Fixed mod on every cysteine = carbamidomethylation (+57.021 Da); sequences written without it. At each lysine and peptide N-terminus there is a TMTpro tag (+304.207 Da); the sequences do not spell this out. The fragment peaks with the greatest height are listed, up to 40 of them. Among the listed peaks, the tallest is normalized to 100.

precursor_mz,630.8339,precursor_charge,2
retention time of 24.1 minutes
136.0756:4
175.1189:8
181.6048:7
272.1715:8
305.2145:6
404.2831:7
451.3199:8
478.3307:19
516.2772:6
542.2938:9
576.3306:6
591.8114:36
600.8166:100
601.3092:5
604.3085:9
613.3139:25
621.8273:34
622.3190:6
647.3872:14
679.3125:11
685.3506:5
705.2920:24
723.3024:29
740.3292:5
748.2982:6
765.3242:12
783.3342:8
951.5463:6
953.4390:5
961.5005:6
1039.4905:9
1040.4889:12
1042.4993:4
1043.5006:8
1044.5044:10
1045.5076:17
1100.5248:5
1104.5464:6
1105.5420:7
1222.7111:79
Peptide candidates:
  VGDVYIPR plus a calcium ion in place of two protons (+37.947 Da), site not determined, 0.40
Annotation: y1 at 175.12 | y2 at 272.17 | y5 at 647.39 | b1 at 404.28 | y6-NH3 at 783.33 | prec-H2O++ at 621.83 | prec-NH3++ at 622.32 | imm. Y at 136.08 | whole tag at 305.21

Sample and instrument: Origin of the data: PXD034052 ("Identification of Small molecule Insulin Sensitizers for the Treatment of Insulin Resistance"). Derived from Mus musculus. Sample details: multiplex: pooled TMTpro-16plex channels of mixed experimental conditions. Digestion was done with trypsin. How were the spectra acquired? On Orbitrap Eclipse, using HCD.